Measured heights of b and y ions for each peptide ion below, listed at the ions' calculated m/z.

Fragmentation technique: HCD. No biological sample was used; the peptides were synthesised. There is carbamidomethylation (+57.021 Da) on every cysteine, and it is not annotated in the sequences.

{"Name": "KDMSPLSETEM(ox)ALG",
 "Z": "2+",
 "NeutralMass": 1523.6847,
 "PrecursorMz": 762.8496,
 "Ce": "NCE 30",
 "data": [[189.123, 848, "y2+"], [244.129, 243, "b2+"], [260.160, 133, "y3+"], [375.170, 171, "b3+"], [407.196, 118, "y4+"], [462.202, 702, "b4+"], [495.234, 106, "b9++"], [559.254, 243, "b5+"], [559.755, 412, "b10++"], [633.273, 999, "b11++"], [637.286, 263, "y6+"], [668.792, 659, "b12++"], [672.339, 635, "b6+"], [725.334, 77, "b13++"], [759.371, 246, "b7+"], [888.413, 368, "b8+"], [989.461, 267, "b9+"], [1063.498, 153, "y10+"], [1118.503, 563, "b10+"], [1265.539, 267, "b11+"], [1336.576, 711, "b12+"]]}

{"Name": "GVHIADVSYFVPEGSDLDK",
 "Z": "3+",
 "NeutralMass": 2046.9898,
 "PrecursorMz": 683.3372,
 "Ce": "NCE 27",
 "data": [[147.113, 53, "y1+"], [375.224, 18, "y3+"], [430.703, 681, "y8++"], [471.738, 51, "b9++"], [480.238, 42, "y9++"], [545.272, 59, "b10++"], [593.304, 25, "b6+"], [634.304, 85, "y6+"], [692.373, 57, "b7+"], [763.347, 66, "y7+"], [779.405, 52, "b8+"], [860.400, 999, "y8+"], [942.468, 157, "b9+"], [959.468, 62, "y9+"], [1089.536, 184, "b10+"], [1106.536, 21, "y10+"], [1188.605, 114, "b11+"]]}

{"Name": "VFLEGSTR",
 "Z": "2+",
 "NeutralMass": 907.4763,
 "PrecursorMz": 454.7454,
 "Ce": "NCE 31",
 "data": [[175.119, 122, "y1+"], [247.144, 334, "b2+"], [363.199, 27, "y3+"], [420.220, 391, "y4+"], [549.263, 518, "y5+"], [662.347, 999, "y6+"], [809.415, 243, "y7+"]]}

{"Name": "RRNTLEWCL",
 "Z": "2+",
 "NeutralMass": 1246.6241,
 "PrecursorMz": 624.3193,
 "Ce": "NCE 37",
 "data": [[132.102, 77, "y1+"], [264.654, 98, "b4++"], [292.133, 510, "y2+"], [313.210, 60, "b2+"], [321.196, 95, "b5++"], [385.717, 999, "b6++"], [427.252, 43, "b3+"], [478.212, 32, "y3+"], [478.757, 182, "b7++"], [546.269, 27, "y8++"], [558.772, 162, "b8++"], [641.384, 65, "b5+"], [770.427, 175, "b6+"], [956.506, 40, "b7+"]]}

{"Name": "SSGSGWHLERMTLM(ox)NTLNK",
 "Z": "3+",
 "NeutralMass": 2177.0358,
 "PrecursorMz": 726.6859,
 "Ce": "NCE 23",
 "data": [[147.113, 354, "y1+"], [175.071, 305, "b2+"], [261.156, 356, "y2+"], [562.226, 168, "b6+"], [614.780, 120, "b11++"], [619.323, 328, "y10++"], [665.304, 296, "b12++"], [683.844, 398, "y11++"], [736.366, 149, "y6+"], [740.387, 558, "y12++"], [808.916, 999, "y13++"], [812.369, 145, "b8+"], [901.956, 182, "y14++"], [930.466, 692, "y15++"], [959.451, 521, "b17++"], [1002.493, 948, "y17++"], [1016.472, 477, "b18++"]]}

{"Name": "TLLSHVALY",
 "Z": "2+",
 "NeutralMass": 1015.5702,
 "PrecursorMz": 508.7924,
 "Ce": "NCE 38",
 "data": [[182.081, 999, "y1+"], [215.139, 577, "b2+"], [276.661, 40, "b5++"], [295.165, 205, "y2+"], [326.195, 57, "b6++"], [328.223, 36, "b3+"], [361.713, 12, "b7++"], [415.255, 26, "b4+"], [552.314, 347, "b5+"], [602.330, 85, "y5+"], [651.382, 388, "b6+"], [689.362, 40, "y6+"], [722.420, 395, "b7+"], [802.446, 72, "y7+"], [835.504, 28, "b8+"], [915.530, 8, "y8+"]]}

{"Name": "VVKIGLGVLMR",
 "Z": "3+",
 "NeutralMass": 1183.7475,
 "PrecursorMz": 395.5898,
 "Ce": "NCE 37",
 "data": [[175.119, 806, "y1+"], [199.144, 69, "b2+"], [306.159, 500, "y2+"], [419.243, 889, "y3+"], [518.312, 169, "y4+"], [575.333, 583, "y5+"], [667.450, 64, "b7+"], [688.417, 106, "y6+"], [745.439, 999, "y7+"], [858.523, 666, "y8+"]]}

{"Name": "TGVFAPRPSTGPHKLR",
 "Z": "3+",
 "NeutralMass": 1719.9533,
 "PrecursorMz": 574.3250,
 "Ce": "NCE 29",
 "data": [[159.076, 122, "b2+"], [175.119, 34, "y1+"], [258.145, 123, "b3+"], [277.182, 3, "y4++"], [288.203, 6, "y2+"], [325.708, 16, "y5++"], [354.219, 10, "y6++"], [404.743, 4, "y7++"], [405.213, 13, "b4+"], [416.298, 10, "y3+"], [448.259, 16, "y8++"], [476.250, 10, "b5+"], [496.785, 7, "y9++"], [553.357, 8, "y4+"], [623.362, 344, "y11++"], [653.339, 2, "b13++"], [658.881, 349, "y12++"], [707.431, 6, "y6+"], [717.386, 6, "b14++"], [729.404, 2, "b7+"], [732.415, 999, "y13++"], [773.928, 6, "b15++"], [781.949, 124, "y14++"], [808.479, 2, "y7+"], [810.460, 151, "y15++"], [913.489, 2, "b9+"], [992.564, 18, "y9+"], [1014.537, 2, "b10+"], [1071.558, 6, "b11+"]]}